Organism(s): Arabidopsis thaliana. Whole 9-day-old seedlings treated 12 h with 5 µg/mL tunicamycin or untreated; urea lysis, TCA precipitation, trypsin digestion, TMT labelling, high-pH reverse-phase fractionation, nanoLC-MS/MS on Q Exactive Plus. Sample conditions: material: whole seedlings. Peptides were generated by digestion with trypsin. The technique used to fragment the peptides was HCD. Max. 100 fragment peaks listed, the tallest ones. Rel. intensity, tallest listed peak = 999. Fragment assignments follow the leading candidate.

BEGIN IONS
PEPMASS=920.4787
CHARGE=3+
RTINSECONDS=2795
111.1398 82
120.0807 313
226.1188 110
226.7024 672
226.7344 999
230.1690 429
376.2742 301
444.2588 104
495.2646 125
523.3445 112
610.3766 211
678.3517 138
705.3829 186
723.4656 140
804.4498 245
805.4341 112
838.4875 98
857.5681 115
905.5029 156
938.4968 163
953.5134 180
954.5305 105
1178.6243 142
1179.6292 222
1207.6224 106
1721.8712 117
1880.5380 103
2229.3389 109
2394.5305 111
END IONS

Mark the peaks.
376.2742 = y1+, 523.3445 = y2+, 610.3766 = y3+, 723.4656 = y4+, 838.4875 = y5+, 953.5134 = y6+, 1178.6243 = y8+, 705.3829 = b5+, 804.4498 = b6+, 905.5029 = b7+, 1207.6224 = b10+, 1179.6292 = a10+, 120.0807 = Imm-F, 230.1690 = cleaved tag, 954.5305 = y6+ M+1

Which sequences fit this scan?
[TMT6plex]-SLMGSVTTSNFLNPQDDLSFK[TMT6plex] (very high, 99%)

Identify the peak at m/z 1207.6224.
m/z 1207.6224: b10+, the first 10 residues (SLMGSVTTSN), charge 1+.

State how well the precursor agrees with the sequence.
Expected m/z 920.4824; deviation -4.0 ppm.

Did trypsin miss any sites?
It has none.

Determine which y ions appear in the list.
y1, y2, y3, y4, y5, y6 and y8.